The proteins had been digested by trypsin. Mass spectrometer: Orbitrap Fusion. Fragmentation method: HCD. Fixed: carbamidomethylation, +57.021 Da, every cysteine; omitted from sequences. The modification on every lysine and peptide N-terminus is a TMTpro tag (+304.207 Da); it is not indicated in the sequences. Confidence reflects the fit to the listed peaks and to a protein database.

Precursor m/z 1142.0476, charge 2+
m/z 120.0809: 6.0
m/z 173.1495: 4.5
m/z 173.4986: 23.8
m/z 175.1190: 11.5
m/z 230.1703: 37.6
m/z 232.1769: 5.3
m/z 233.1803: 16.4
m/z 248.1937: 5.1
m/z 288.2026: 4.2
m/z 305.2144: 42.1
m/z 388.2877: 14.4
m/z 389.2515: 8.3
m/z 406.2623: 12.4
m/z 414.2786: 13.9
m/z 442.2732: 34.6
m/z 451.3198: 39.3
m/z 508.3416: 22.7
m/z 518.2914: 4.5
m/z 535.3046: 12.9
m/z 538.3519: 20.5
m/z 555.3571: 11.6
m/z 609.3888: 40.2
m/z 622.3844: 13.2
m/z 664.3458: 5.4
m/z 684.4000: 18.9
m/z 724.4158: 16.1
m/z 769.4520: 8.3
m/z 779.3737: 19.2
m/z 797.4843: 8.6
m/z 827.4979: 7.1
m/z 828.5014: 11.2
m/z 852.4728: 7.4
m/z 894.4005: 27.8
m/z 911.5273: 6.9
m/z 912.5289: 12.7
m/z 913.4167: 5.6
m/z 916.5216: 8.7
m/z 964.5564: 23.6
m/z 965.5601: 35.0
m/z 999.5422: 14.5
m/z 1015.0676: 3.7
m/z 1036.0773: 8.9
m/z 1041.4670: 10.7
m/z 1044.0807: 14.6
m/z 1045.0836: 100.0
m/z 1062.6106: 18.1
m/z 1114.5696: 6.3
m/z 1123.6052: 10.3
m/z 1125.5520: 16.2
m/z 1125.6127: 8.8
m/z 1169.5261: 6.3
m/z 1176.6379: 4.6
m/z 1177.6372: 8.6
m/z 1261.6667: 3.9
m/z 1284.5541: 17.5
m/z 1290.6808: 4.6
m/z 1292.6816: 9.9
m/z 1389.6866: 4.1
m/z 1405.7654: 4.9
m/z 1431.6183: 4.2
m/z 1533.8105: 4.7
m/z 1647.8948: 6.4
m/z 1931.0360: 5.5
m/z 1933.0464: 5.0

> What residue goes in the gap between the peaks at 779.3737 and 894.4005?
Difference 115.0268, in line with aspartate (D) (residue mass 115.0269).

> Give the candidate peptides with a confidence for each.
TEEDDFQDFQDASK - confident, 99%

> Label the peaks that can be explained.
120.0809,imm F
305.2144,intact tag
406.2623,b1
451.3198,y1
535.3046,b2
538.3519,y2
609.3888,y3
664.3458,b3
724.4158,y4
779.3737,b4
852.4728,y5
894.4005,b5
999.5422,y6
1041.4670,b6
1114.5696,y7
1169.5261,b7
1284.5541,b8
1389.6866,y9
1431.6183,b9